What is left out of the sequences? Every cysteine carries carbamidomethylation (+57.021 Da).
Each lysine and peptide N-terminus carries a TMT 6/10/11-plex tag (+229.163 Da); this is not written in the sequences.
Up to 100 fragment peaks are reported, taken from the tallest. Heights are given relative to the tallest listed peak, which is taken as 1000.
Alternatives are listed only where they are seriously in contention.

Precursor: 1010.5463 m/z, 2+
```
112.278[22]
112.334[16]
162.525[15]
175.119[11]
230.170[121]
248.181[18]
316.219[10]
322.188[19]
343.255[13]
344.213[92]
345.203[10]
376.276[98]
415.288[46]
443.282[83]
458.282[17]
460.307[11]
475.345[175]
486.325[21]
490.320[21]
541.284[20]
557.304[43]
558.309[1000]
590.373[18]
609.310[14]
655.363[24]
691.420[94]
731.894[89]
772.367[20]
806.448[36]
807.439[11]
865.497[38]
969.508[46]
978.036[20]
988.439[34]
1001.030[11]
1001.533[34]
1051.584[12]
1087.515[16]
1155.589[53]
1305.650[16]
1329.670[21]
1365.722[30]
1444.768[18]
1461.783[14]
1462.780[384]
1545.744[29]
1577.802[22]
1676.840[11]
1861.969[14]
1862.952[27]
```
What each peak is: b3 at 558.309, y10 at 1462.780, y2 at 475.345, intact tag at 230.170, y1 at 376.276, y4 at 691.420, b1 at 344.213, y10 2+ at 731.894, b2 at 443.282, y7 at 1155.589, a2 at 415.288, y6 at 969.508, b6 at 865.497, y5 at 806.448, precursor-H2O 2+ at 1001.533, y9 at 1365.722, b11 at 1545.744, b4 at 655.363, y11 at 1577.802, b9 at 1329.670, b3-NH3 at 541.284, internal PPIWYD at 772.367, y10-H2O at 1444.768, y3 at 590.373, b7 at 1051.584, a1 at 316.219
Suggested sequence: NVDPPIWYDTDVK - very high, 99%
Elemental formula: C88[13C]8H144N18[15N]2O27
Calculated mass: 2019.0719 Da
Intensity explained: 86%
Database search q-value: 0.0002
Protein: HID1 domain containing (Hid1, D4A0C3)
Precursor neutral mass: 2019.078 Da

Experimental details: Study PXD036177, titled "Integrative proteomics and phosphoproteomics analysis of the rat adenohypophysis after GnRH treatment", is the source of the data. The sample originates from Rattus norvegicus. Recorded for this sample: material: adenohypophysis; multiplexed conditions: negative control and GnRH (gonadorelin) treated. Protein cleavage by trypsin. The mass spectrometer used was Q Exactive HF, with HCD as the fragmentation method.